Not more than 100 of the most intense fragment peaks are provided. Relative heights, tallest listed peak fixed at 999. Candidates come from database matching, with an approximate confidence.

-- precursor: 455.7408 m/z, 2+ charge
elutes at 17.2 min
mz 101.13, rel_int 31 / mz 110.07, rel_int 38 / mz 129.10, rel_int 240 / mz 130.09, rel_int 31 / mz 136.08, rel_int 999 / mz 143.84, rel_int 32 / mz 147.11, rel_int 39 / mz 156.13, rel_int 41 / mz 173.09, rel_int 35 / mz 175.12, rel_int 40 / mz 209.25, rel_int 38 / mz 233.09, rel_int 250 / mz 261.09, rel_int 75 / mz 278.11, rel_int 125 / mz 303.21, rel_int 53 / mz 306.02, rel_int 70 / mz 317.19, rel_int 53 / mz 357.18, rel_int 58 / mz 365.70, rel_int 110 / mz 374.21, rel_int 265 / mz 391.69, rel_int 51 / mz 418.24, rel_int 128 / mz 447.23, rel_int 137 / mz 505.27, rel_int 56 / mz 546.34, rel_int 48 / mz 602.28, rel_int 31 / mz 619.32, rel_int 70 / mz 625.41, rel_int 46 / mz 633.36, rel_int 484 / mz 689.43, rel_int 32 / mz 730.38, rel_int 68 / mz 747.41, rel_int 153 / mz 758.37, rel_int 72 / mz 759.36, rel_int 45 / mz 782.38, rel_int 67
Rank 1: YNSKDRK (0.99)
Modifications: none
Theoretical neutral mass: 909.4668 Da
Mass error: +0.2 ppm
Intensity explained: 73%
Cleavages seen: 6 of 6
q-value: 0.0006
Precursor neutral mass: 909.467 Da
Stretches of unproven order: none
Assignments:
y1 147.11
y2 303.21
y3 418.24
y4 546.34
y5 633.36
y5 2+ 317.19
y6 747.41
y6 2+ 374.21
b2 278.11
y1-H2O 129.10
y1-NH3 130.09
y6-NH3 730.38
y6-NH3 2+ 365.70
b2-NH3 261.09
parent-NH3 2+ 447.23
immonium Y 136.08

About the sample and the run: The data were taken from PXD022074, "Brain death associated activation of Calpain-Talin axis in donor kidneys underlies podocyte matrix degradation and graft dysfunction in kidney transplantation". Sample origin: Homo sapiens. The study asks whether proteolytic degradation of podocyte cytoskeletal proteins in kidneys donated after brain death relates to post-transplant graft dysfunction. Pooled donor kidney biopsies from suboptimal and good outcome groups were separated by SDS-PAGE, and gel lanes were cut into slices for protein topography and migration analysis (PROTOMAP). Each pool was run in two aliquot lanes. Experimental condition: run type: fraction series; material: kidney cortex biopsy, pooled; fraction: gel slice 24. Digestion was done with trypsin. Note that the instrument was Q Exactive HF.